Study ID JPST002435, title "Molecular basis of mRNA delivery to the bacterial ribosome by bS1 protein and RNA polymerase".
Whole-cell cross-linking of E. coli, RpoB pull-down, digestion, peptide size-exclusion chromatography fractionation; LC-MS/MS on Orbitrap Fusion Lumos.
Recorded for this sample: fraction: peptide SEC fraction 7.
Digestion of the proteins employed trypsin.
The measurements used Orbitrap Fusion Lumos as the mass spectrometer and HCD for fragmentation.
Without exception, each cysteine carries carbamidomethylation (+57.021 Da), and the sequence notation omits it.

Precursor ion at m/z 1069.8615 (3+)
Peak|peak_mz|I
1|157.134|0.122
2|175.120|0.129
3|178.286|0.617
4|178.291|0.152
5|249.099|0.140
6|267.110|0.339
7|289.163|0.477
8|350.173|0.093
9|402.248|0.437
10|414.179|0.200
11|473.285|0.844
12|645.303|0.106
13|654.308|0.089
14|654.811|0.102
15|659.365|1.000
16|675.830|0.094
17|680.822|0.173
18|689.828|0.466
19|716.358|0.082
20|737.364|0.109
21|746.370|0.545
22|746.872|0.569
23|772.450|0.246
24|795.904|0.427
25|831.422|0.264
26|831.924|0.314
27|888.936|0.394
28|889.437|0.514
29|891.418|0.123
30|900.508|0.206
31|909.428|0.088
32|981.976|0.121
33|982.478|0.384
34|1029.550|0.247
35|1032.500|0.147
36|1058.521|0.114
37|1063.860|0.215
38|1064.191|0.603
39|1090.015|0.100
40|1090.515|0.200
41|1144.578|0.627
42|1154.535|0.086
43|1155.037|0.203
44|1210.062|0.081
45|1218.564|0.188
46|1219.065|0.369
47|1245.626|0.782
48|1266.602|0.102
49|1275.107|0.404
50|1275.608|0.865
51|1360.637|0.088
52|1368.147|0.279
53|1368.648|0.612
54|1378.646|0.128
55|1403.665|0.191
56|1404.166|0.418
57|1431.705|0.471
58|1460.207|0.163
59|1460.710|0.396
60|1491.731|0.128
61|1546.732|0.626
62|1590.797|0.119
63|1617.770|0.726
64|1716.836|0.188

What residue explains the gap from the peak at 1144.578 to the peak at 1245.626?
Measured gap 101.048 versus residue mass 101.048: a match to threonine (T).

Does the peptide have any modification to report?
None to report.

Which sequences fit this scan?
EHFFGKYPETAALVADWTDEQIWALNR (99%)

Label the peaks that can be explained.
659.365 [y5]; 1275.608 [b22^2+i]; 473.285 [y4]; 1245.626 [y10]; 1617.770 [y13]; 1144.578 [y9]; 1546.732 [y12]; 1368.648 [b23^2+i]; 1064.191 [p-NH3^3]; 746.370 [b6]; 889.437 [b16^2+i]; 289.163 [y2]; 1431.705 [y11]; 689.828 [b12^2]; 402.248 [y3]; 795.904 [b14^2]; 1404.166 [b24^2+i]; 1275.107 [b22^2]; 1460.710 [b25^2+i]; 888.936 [b16^2]; 1219.065 [b21^2+i]; 267.110 [b2]; 831.924 [b15^2+i]; 1368.147 [b23^2]; 831.422 [b15^2]; 1029.550 [y8]; 772.450 [y6]; 1063.860 [p-H2O^3]; 900.508 [y7]; 1155.037 [b20^2+i]; 414.179 [b3]; 1090.515 [b19^2+i]; 1403.665 [b24^2]; 1218.564 [b21^2]; 1716.836 [y14]; 680.822 [b12-H2O^2]; 1460.207 [b25^2]; 1032.500 [b18^2]; 249.099 [b2-H2O]; 175.120 [y1]; 1378.646 [b12]; 1491.731 [b13]; 891.418 [b7-H2O]; 981.976 [b17^2]; 1590.797 [b14]; 737.364 [b13-H2O^2]; 645.303 [b11-H2O^2]; 654.811 [b11^2+i]; 1266.602 [b22-NH3^2]; 1090.015 [b19^2]; 654.308 [b11^2]; 909.428 [b7]; 1360.637 [b12-H2O]; 1154.535 [b20^2]; 716.358 [y11^2]; 1210.062 [b21-NH3^2]

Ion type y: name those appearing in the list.
y1, y2, y3, y4, y5, y6, y7, y8, y9, y10, y11, y12, y13 and y14.

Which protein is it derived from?
Pyruvate dehydrogenase E1 component (aceE, P0AFG9), residues 336 to 362.